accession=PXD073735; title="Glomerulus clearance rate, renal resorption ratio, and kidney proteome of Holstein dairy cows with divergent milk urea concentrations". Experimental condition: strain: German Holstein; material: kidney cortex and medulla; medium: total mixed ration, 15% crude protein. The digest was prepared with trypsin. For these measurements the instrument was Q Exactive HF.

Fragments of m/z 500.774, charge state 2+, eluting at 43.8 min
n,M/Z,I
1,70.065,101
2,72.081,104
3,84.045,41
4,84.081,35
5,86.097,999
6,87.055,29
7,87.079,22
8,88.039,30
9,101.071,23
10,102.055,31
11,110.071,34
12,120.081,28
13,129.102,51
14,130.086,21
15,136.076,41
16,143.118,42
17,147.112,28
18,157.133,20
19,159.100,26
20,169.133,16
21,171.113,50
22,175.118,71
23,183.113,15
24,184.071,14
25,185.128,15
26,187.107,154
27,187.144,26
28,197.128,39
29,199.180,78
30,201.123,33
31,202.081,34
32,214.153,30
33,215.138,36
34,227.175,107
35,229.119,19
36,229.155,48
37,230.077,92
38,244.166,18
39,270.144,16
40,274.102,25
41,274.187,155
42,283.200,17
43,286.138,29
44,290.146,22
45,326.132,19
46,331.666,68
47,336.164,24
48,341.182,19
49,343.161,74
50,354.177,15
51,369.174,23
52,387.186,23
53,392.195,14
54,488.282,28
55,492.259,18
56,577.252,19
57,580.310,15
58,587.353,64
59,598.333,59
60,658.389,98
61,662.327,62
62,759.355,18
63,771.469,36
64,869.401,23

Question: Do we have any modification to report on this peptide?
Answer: None to report.

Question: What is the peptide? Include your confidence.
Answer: NDLAVVDVR, near certain

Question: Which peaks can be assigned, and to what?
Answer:
* 175.12 = y1
* 274.19 = y2
* 488.28 = y4
* 587.35 = y5
* 658.39 = y6
* 771.47 = y7
* 230.08 = b2
* 343.16 = b3
* 326.13 = b3-NH3
* 87.06 = a1
* 202.08 = a2
* 492.26 = prec-NH3²⁺
* 143.12 = int(AV-CO)
* 157.13 = int(LA-CO)
* 171.11 = int(AV)
* 185.13 = int(LA)
* 201.12 = int(DL-CO)
* 229.12 = int(DL)
* 72.08 = imm. V
* 86.10 = imm. L/I
* 88.04 = imm. D

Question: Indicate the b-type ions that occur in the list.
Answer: b2 and b3.

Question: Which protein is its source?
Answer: Nucleolin (NCL, E1B8K6), residues 344 to 352.

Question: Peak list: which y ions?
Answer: y1, y2, y4, y5, y6 and y7.

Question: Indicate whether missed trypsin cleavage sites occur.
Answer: No missed sites.